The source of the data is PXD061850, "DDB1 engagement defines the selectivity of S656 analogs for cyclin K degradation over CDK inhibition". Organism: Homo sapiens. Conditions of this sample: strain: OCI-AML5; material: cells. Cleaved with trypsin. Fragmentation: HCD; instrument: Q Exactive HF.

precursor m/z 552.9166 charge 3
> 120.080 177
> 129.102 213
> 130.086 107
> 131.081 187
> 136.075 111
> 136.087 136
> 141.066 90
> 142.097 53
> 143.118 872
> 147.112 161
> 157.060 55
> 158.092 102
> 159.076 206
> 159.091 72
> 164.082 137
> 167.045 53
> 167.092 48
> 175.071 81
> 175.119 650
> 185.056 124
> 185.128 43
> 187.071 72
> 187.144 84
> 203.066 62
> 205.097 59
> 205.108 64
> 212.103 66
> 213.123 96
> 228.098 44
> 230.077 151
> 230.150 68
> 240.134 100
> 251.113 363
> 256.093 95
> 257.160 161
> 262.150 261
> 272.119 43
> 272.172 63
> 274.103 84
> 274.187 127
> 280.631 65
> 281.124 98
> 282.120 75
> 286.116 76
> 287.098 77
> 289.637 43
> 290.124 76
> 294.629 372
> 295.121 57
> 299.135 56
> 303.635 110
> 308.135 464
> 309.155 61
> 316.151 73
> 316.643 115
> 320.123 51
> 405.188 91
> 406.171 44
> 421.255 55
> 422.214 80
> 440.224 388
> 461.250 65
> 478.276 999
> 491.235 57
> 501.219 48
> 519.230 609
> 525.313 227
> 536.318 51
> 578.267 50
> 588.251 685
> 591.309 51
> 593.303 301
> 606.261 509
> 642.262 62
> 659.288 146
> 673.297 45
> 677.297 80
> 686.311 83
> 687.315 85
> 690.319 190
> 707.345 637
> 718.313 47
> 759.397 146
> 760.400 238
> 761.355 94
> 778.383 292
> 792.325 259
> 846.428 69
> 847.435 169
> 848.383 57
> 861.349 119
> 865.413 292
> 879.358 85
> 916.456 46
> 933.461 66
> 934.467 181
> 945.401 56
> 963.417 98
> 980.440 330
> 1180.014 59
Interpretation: (+26.02)-HSGPNSADSANDGFVR
Match confidence: 85%
Other candidates: nothing close
Precursor mass error: -0.5 ppm
Intensity explained: 67%
Measured neutral mass: 1655.728 Da
Order not shown by the fragments: none
Identified fragments:
* 478.276 = y4+
* 588.251 = b6-H2O+
* 175.119 = y1+
* 707.345 = y6+
* 519.230 = b5+
* 606.261 = b6+
* 308.135 = b3+
* 294.629 = b6-H2O++
* 251.113 = b2+
* 980.440 = y9+
* 593.303 = y5+
* 778.383 = y7+
* 865.413 = y8+
* 792.325 = b8+
* 159.076 = int. SA
* 690.319 = y6-NH3+
* 131.081 = int. SA-CO
* 120.080 = Imm-F
* 257.160 = y2-NH3+
* 230.077 = int. ND
* 659.288 = b7-H2O+
* 164.082 = b1+
* 136.087 = a1+
* 274.187 = y2+
* 185.056 = int. DS-H2O
* 861.349 = b9-H2O+
* 303.635 = b6++
* 158.092 = y1-NH3+
* 963.417 = y9-NH3+
* 281.124 = int. PNS-H2O
* 256.093 = int. SAD-H2O
* 761.355 = y7-NH3+
* 405.188 = b4+
* 141.066 = int. SA-H2O
* 879.358 = b9+
* 274.103 = int. SAD
* 175.071 = int. DS-CO
* 677.297 = b7+
* 287.098 = int. NDG
* 290.124 = b3-H2O+
* 187.071 = int. AD
* 212.103 = int. PN
* 461.250 = y4-NH3+
* 203.066 = int. DS
* 205.097 = int. GF
* 491.235 = a5+
* 848.383 = y8-NH3+
* 295.121 = b6-NH3++
* 299.135 = int. PNS
* 421.255 = y3+
* 320.123 = int. DGF
* 578.267 = a6+
* 501.219 = b5-H2O+